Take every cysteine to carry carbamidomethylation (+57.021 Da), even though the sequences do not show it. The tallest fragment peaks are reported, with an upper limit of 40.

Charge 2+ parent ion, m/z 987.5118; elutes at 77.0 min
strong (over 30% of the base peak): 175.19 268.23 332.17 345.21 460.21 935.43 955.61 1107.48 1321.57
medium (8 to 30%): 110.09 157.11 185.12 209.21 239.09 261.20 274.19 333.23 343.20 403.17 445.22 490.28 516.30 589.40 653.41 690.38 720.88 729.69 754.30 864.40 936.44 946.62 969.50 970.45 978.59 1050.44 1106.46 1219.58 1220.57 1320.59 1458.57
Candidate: AIM[Oxidation]IAHTLGN[Deamidated]AFNLSEVR (0.95)
Mods: oxidation on M3 and deamidation on N10; Precursor error: +2.5 ppm; Backbone bonds with an ion: 14 of 17; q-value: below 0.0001; Order not shown by the fragments: A1-I2, F12-L14
Marked peaks: 110.09 -> imm. H | 157.11 -> a_2 or y_1-H2O | 175.19 -> y_1 | 185.12 -> b_2 | 274.19 -> y_2 | 332.17 -> b_3 | 403.17 -> y_3 | 445.22 -> b_4 | 490.28 -> y_4 | 516.30 -> b_5 | 653.41 -> b_6 | 720.88 -> y_13-H2O^2+ | 729.69 -> y_13^2+ | 754.30 -> b_7 | 864.40 -> y_7 | 935.43 -> y_8 | 936.44 -> y_8 isotope | 978.59 -> p-H2O^2+ | 1050.44 -> y_9 | 1107.48 -> y_10 | 1220.57 -> y_11 | 1321.57 -> y_12 | 1458.57 -> y_13

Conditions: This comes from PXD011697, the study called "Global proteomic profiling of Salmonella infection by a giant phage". The sample analysed here came from Salmonella phage SPN3US. Experimental condition: material: cells; medium: M9CA medium with glucose. Protease used: trypsin. Tandem mass spectra were obtained on Orbitrap Fusion Lumos. Fragments were measured at unit resolution, so match them within 0.5 m/z.